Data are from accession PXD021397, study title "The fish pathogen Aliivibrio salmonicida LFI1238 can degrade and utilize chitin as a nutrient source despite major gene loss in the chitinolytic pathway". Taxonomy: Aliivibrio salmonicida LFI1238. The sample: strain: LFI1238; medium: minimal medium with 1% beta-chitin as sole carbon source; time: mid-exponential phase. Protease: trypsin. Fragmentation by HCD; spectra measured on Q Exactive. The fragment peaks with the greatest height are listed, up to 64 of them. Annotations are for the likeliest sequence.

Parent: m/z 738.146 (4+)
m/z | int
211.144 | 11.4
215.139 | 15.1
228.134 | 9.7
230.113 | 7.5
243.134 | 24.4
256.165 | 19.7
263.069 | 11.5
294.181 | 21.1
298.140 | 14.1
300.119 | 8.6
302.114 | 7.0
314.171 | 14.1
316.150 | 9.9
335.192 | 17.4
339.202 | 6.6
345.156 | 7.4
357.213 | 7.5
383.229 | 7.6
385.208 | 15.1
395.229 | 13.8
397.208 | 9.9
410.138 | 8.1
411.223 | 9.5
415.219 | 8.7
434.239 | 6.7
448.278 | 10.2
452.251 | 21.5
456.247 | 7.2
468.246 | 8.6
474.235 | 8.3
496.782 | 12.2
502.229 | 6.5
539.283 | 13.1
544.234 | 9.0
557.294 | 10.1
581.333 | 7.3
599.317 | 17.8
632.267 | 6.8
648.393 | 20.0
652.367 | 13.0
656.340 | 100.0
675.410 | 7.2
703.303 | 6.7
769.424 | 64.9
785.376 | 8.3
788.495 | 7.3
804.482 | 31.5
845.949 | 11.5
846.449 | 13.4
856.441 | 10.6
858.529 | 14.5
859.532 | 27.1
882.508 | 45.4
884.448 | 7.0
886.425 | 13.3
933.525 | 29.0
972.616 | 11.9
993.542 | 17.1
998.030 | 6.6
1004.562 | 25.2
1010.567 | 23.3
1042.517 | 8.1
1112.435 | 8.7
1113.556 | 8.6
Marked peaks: 215.139 is TL internal, 228.134 is QV internal, 230.113 is TGA internal, 243.134 is LE internal, 256.165 is b(3), 294.181 is y(2), 314.171 is ALE internal, 357.213 is a(4), 385.208 is b(4), 395.229 is y(3), 415.219 is LEAT internal, 434.239 is y(4)-H2O, 452.251 is y(4), 456.247 is b(5), 496.782 is y(9)-H2O++, 539.283 is b(6)-H2O, 557.294 is b(6), 599.317 is y(5), 652.367 is b(7)-H2O, 656.340 is y(6), 769.424 is y(7), 856.441 is b(9), 882.508 is y(8), 993.542 is y(9)-NH3, 998.030 is y(19)++, 1010.567 is y(9)
Leading candidate: AALEATLEGVTGALKDGDQVQLIGFGTFK
Reliability: 99%
Competing matches: none
Modified residues: none
Molecular formula: C132H213N33O43
Theoretical neutral mass: 2948.5495 Da
Explained intensity: 54%
Bond coverage: 14 of 28
Protein match: DNA-binding protein HU-alpha (hupA, B6ENB2)
Species: Aliivibrio salmonicida
Measured neutral mass: 2948.555 Da
Residues the ladder does not order: A1-L3, L7-G9, T11-V20, F28-K29
Probable co-eluting peptide: TSEWQAFDM[Oxidation]VAEGVSLLSTK [z=3] - 335.192 is y(3), 448.278 is y(4), 632.267 is b(5), 648.393 is y(6), 703.303 is b(6), 804.482 is y(8), 933.525 is y(9), 1004.562 is y(10), 1112.435 is b(9)